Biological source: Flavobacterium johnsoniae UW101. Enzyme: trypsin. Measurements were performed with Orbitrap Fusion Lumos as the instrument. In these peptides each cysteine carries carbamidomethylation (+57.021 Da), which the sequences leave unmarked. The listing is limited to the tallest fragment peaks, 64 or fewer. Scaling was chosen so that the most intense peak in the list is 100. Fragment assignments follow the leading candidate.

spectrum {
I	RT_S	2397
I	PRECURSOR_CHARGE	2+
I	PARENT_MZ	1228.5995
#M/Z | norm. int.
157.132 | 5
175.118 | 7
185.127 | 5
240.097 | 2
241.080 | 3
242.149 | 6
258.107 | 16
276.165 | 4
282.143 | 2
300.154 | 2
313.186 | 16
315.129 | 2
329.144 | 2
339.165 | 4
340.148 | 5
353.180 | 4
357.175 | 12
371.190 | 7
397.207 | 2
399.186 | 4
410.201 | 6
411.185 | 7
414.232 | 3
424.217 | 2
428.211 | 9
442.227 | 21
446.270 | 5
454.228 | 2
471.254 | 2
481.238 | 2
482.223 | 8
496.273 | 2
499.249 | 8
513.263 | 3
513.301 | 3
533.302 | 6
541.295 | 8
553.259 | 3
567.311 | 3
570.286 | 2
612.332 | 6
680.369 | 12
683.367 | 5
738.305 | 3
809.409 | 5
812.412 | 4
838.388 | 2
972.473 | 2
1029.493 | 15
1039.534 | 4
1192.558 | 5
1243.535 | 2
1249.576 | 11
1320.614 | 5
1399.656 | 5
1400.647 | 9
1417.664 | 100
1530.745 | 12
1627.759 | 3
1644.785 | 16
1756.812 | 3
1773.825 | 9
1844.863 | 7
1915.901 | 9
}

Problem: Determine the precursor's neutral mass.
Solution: 2455.184 Da [(m/z − 1.00728) × 2].

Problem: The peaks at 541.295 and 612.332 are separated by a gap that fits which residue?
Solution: Observed difference: 71.037. Matching residue: alanine (A). Residue mass: 71.037.

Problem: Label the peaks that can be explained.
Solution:
y_1 +R: 175.118
y_2 +T: 276.165
y_4 +GL: 446.270
y_5 +S: 533.302
y_6 +F: 680.369
y_7 +E: 809.409
y_8 +Y: 972.473
y_9 +G: 1029.493
y_10 +Y: 1192.558
y_11 +G: 1249.576
y_12 +A: 1320.614
y_13 +P: 1417.664
y_14 +L: 1530.745
y_15 +N: 1644.785
y_16 +E: 1773.825
y_17 +A: 1844.863
y_18 +A: 1915.901
b_2 +AI: 185.127
b_3 +Q: 313.186
b_4 +E: 442.227
b_5 +V: 541.295
b_6 +A: 612.332
b_7 +A: 683.367
b_8 +E: 812.412
b_10 +NL: 1039.534
y_13-H2O: 1399.656
y_13-NH3: 1400.647
y_15-NH3: 1627.759
y_16-NH3: 1756.812
b_4-H2O: 424.217
a_2: 157.132
a_4: 414.232
a_5: 513.301
int(QE-H2O): 240.097
int(IQ): 242.149
int(QE): 258.107
int(EVA-H2O): 282.143
int(EVA): 300.154
int(AEN): 315.129
int(QEV-H2O): 339.165
int(IQE-H2O): 353.180
int(QEV): 357.175
int(IQE): 371.190
int(QEVA): 428.211
int(ENLP): 454.228

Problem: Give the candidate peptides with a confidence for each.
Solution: AIQEVAAENLPAGYGYEFSGLTR (confident, 99%)